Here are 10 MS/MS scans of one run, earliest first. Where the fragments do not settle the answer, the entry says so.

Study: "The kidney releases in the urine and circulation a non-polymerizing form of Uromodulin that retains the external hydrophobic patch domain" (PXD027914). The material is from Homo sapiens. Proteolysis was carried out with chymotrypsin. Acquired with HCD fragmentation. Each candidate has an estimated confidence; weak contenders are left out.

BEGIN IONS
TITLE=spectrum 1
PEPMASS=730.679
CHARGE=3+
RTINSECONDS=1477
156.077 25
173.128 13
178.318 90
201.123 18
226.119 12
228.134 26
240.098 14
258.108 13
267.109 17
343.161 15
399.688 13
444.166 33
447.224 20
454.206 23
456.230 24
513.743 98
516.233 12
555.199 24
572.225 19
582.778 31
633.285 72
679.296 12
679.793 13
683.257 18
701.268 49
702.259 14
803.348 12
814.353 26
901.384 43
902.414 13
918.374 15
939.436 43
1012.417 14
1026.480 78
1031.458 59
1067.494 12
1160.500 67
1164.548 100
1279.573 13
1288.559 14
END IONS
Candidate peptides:
1) REC(cam)HSKLDPQGAVRDC(cam)VY, probability 90%
Fragment matches:
1164.548 → y10
513.743 → b8^2+
1026.480 → b8
939.436 → y8
582.778 → y10^2+
228.134 → internal GAV
456.230 → b7^2+
447.224 → b7-H2O^2+
399.688 → b6^2+
1279.573 → y11
1067.494 → y9

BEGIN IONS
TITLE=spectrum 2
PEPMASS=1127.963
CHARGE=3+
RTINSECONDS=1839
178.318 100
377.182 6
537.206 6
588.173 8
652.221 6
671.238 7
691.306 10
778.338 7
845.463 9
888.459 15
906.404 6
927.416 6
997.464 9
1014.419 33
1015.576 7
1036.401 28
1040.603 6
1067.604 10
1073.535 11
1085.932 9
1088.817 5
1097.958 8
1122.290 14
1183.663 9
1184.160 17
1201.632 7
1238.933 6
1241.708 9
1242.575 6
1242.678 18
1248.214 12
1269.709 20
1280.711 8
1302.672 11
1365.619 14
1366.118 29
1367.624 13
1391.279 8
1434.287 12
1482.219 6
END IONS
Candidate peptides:
1) KC(cam)KVSNKGLPAPIEKTISKTKGQPREPQVY, probability 90%
Fragment matches:
1184.160 → y21^2+
888.459 → y7
1122.290 → prec-NH3^3+
1302.672 → y11
1073.535 → y9
1183.663 → b11
845.463 → b7
1280.711 → b12
1201.632 → y10
1015.576 → b9
1040.603 → b19^2+

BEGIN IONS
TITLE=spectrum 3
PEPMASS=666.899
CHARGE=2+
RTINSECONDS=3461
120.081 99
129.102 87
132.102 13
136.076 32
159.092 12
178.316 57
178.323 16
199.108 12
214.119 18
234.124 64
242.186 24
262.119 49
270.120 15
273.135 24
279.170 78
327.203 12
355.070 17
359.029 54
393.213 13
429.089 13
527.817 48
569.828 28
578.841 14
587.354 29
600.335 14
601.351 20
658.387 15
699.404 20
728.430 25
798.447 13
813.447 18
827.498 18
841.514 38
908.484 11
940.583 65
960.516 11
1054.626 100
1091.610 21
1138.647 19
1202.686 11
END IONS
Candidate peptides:
1) IKKAGTELVNFL, probability 99%
Fragment matches:
1054.626 → b10
120.081 → immonium F
279.170 → y2
940.583 → b9
234.124 → internal NF-CO
262.119 → internal NF
527.817 → b10^2+
841.514 → b8
728.430 → b7
242.186 → b2
1091.610 → y10
601.351 → b11^2+
214.119 → internal VN
658.387 → prec-NH3^2+
132.102 → y1
393.213 → y3
327.203 → internal LVN
1202.686 → y11-NH3

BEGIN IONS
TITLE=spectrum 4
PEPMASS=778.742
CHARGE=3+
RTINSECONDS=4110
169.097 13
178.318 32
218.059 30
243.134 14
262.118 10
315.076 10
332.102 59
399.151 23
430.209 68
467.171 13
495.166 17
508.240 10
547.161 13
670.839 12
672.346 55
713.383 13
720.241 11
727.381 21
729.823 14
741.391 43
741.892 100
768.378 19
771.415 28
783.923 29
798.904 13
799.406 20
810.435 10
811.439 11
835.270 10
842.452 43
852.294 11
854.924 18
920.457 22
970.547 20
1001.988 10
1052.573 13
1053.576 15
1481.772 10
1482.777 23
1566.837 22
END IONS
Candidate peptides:
1) SKSGNTFRPEVHLLPPPSEEL, probability 60%
Fragment matches:
783.923 → b14^2+
1566.837 → b14
727.381 → b13^2+
768.378 → y7
243.134 → y2-H2O
670.839 → b12^2+
Apparently also in the isolation window: C(cam)GNYNQDPADDLKAVGGKPAGW, charge 3, m/z 778.36; its peaks: b2 218.059, y2 262.118, b3 332.102, y4 430.209, b4 495.166, y7 672.346, y8 771.415, y9 842.452, b7 852.294, y10 970.547, y15 1481.772

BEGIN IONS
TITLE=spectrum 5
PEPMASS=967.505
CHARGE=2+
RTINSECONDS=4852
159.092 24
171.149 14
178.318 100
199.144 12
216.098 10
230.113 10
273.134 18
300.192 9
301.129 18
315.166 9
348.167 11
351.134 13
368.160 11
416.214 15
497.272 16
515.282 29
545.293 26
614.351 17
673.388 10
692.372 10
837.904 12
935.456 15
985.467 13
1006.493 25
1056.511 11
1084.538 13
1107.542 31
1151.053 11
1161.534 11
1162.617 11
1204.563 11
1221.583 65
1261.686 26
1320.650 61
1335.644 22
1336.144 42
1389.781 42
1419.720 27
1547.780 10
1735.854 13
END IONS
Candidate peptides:
1) VVTSQVVNTANEAREVAF, probability 99%
Fragment matches:
1221.583 → y11
1320.650 → y12
1107.542 → y10
515.282 → b5
1419.720 → y13
1006.493 → y9
614.351 → b6
497.272 → b5-H2O
935.456 → y8
416.214 → internal VTSQ
171.149 → a2
1735.854 → y16
199.144 → b2
1204.563 → y11-NH3
1547.780 → y14
692.372 → y6
216.098 → internal SQ
300.192 → b3
315.166 → internal SQV

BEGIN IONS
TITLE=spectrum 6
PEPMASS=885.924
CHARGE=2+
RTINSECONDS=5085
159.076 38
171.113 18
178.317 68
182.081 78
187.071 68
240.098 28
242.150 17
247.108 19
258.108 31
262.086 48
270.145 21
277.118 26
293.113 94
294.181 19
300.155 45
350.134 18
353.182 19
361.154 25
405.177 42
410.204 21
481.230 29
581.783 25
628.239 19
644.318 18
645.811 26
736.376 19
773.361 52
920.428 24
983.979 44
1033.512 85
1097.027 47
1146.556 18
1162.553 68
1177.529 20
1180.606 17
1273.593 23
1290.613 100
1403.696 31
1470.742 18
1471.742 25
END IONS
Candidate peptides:
1) IKQNC(cam)ELFEQLGEY, probability 98%
Fragment matches:
1290.613 → b10
293.113 → y2-H2O
1033.512 → b8
182.081 → y1
1162.553 → b9
187.071 → internal GE
773.361 → b6
300.155 → internal LGE
405.177 → internal FEQ
159.076 → internal GE-CO
1403.696 → b11
258.108 → internal EQ
481.230 → y4
240.098 → internal EQ-H2O
277.118 → internal FE
645.811 → b10^2+
581.783 → b9^2+
1273.593 → b10-NH3
350.134 → y3-H2O
644.318 → b5
171.113 → internal LG
242.150 → internal QL

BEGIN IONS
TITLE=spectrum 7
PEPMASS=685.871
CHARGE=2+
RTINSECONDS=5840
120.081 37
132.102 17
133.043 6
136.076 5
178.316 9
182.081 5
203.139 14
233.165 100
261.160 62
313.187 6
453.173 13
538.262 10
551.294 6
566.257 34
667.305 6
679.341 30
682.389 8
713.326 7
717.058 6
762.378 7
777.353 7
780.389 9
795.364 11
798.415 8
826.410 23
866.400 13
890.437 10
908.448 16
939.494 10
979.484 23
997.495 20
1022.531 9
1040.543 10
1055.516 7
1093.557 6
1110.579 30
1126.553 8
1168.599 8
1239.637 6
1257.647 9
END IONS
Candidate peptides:
1) IFIDEAHITQAL, probability 99%
Fragment matches:
233.165 → a2
261.160 → b2
120.081 → immonium F
1110.579 → y10
979.484 → y9-H2O
826.410 → b7
997.495 → y9
132.102 → y1
203.139 → y2
453.173 → internal DEAH
1040.543 → b9
939.494 → b8
1022.531 → b9-H2O
1257.647 → y11
1168.599 → b10
798.415 → a7
682.389 → y6
1093.557 → y10-NH3
313.187 → y3-H2O
1239.637 → b11

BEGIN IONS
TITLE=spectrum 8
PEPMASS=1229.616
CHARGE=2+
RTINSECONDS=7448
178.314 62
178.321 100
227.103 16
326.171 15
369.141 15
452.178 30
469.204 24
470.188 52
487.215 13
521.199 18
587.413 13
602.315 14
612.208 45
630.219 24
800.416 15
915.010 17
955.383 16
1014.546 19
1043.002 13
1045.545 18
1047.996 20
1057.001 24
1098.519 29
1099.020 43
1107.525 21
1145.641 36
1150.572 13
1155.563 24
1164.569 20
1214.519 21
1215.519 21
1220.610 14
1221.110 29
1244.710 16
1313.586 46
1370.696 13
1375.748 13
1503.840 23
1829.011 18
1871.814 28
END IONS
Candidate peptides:
1) (pyro)-QAADTC(cam)PEVKMVGLEGSDKLTIL, probability 90%
Fragment matches:
470.188 → b5
1313.586 → b12
612.208 → b6-H2O
1099.020 → b21-NH3^2+
1145.641 → y11
452.178 → b5-H2O
1221.110 → prec-NH3^2+
1098.519 → b21-H2O^2+
1871.814 → b18
1155.563 → b22-NH3^2+
630.219 → b6
1057.001 → b20^2+
1503.840 → y14
1215.519 → b11 13C
1214.519 → b11
1107.525 → b21^2+
1047.996 → b20-H2O^2+
1045.545 → y19^2+
1829.011 → y17
915.010 → y17^2+
1244.710 → y12
227.103 → internal PE
955.383 → b9
326.171 → internal PEV
369.141 → b4
1220.610 → prec-H2O^2+
1375.748 → y13
587.413 → y5

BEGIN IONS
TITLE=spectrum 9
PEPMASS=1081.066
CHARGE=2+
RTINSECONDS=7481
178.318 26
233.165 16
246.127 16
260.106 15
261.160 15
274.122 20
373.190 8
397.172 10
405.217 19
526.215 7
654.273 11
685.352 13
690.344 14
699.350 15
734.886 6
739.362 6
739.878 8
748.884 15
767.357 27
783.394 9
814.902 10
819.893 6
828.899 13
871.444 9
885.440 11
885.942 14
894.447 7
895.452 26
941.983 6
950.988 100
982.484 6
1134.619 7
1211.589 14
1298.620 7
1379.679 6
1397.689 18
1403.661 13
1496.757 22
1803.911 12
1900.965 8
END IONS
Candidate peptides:
1) IFPPSDEQLKSGTASVVC(cam)LL, probability 60%
Fragment matches:
950.988 → y18^2+
405.217 → y3
233.165 → a2
261.160 → b2
1803.911 → y17
654.273 → internal PPSDEQ
397.172 → internal PPSD
1900.965 → y18
373.190 → internal VC(cam)L
526.215 → internal PPSDE
1134.619 → y11
941.983 → y18-H2O^2+

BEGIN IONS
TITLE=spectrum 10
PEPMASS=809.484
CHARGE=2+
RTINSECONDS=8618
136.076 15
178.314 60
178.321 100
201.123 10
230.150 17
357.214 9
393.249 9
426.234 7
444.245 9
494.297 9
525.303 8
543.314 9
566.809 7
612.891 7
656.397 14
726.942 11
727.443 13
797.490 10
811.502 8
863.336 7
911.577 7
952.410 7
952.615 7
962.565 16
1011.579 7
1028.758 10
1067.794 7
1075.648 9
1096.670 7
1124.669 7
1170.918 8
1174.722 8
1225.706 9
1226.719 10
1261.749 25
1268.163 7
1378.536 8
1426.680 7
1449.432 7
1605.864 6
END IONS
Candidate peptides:
1) DLKSVLGQLGITKVF, probability 99%
Fragment matches:
1261.749 → y12
962.565 → y9
656.397 → b6
727.443 → b14^2+ 13C
726.942 → b14^2+
1226.719 → b12 13C
201.123 → a2
357.214 → b3
393.249 → y3
1075.648 → y10
1225.706 → b12
444.245 → b4
543.314 → b5
494.297 → y4
525.303 → b5-H2O
1174.722 → y11
1096.670 → a11
1011.579 → b10
1124.669 → b11
426.234 → b4-H2O